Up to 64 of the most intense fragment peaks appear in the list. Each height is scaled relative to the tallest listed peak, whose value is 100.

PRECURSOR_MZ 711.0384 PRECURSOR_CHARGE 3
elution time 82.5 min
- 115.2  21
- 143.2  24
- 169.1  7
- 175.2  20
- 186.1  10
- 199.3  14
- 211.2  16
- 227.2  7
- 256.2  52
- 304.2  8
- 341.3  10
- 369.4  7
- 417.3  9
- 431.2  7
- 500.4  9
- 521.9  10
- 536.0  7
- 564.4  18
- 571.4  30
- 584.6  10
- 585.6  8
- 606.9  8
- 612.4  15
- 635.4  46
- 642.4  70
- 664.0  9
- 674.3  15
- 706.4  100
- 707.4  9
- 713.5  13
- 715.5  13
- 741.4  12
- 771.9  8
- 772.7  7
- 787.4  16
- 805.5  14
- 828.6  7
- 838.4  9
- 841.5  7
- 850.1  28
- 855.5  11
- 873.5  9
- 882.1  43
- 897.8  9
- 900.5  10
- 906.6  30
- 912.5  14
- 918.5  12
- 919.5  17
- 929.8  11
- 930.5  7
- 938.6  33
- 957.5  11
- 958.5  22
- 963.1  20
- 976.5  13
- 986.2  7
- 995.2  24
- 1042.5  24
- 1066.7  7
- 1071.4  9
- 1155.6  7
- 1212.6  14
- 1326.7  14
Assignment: AALISRPW(+31.99)DLGNVAAM(+15.99)LER, good, 85%
Elemental formula: C92H151N27O29S
Theoretical neutral mass: 2130.0892 Da
Intensity explained: 58%
Bonds covered: 15 of 18
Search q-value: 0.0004
Measured neutral mass: 2130.093 Da
Residues the ladder does not order: P7-D9
Interpreted peaks: y6 at 706.4; b3 at 256.2; y5 at 635.4; y15^2+ at 882.1; y16^2+ at 938.6; y17^2+ at 995.2; b9 at 1042.5; b2 at 143.2; y9-H2O at 958.5; a2 at 115.2; y1 at 175.2; y4 at 564.4; y8 at 919.5; y7-H2O at 787.4; b6 at 612.4; b12 at 1326.7; b11 at 1212.6; y7 at 805.5; b13^2+ at 713.5; y9 at 976.5; b9^2+ at 521.9; a4 at 341.3; y6 13C at 707.4; y14^2+ at 838.4; b12^2+ or y17^3+ at 664.0; y3 at 417.3; b11^2+ at 606.9; y2 at 304.2; y17-H2O^2+ at 986.2; b4 at 369.4; b10 at 1155.6

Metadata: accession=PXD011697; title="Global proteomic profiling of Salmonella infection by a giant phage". The sample originates from Salmonella phage SPN3US. Recorded for this sample: material: cells; medium: M9CA medium with glucose. Peptides were generated by digestion with trypsin. Data were collected on Orbitrap Fusion Lumos. Fragments were measured at unit resolution, so match them within 0.5 m/z.